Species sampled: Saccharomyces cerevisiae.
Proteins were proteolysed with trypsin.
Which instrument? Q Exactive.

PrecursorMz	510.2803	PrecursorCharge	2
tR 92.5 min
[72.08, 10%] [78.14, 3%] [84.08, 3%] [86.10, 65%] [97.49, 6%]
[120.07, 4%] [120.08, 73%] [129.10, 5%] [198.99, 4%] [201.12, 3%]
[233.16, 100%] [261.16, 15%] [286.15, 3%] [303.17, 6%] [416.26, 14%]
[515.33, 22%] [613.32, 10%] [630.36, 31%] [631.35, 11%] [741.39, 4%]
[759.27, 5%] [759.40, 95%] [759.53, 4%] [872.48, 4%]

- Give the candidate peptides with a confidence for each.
  FIEDVLRQ - 99%

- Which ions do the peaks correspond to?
  immonium V at 72.08 | immonium L/I at 86.10 | immonium F at 120.08 | a2 at 233.16 | b2 at 261.16 | y2-NH3 at 286.15 | y2 at 303.17 | y3 at 416.26 | y4 at 515.33 | y5-NH3 at 613.32 | y5 at 630.36 | y6-H2O at 741.39 | y6 at 759.40 | y7 at 872.48